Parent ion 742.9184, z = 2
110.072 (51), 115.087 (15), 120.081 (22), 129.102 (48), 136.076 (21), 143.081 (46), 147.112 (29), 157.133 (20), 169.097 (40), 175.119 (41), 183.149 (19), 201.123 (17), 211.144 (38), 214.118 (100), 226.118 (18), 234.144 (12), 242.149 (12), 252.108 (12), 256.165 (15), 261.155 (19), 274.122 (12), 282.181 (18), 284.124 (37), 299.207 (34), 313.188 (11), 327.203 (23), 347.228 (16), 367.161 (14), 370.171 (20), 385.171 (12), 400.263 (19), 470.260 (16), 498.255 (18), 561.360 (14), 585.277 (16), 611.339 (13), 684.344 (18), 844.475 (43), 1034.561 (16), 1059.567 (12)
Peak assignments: y1 +K at 147.112 | y2 +S at 234.144 | y3 +L at 347.228 | y5 +TL at 561.360 | y8 +PAD at 844.475 | y10 +SQ at 1059.567 | b2 +AA at 143.081 | b3 +A at 214.118 | b4 +I at 327.203 | y1-18 at 129.102 | a2 at 115.087 | a4 at 299.207 | internal AAI at 256.165 | internal PAD at 284.124 | internal PADT at 385.171 | internal PADTL at 498.255 | internal PADTLL at 611.339
Rank 1: AAAIVSQPADTLLSK, probability 0.99
Formula: C65H113N17O22
Calculated monoisotopic mass: 1483.8246 Da
Error: -1.6 ppm
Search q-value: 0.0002
From protein: Mitochondrial phosphate carrier protein (MIR1, P23641)
Position in protein: 227-241
Order not shown by the fragments: S6-Q7, P8-D10, T11-L12

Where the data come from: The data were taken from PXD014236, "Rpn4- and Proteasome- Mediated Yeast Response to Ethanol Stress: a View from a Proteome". The sample is from Saccharomyces cerevisiae. The peptides result from digestion with trypsin. MS used: Q Exactive HF.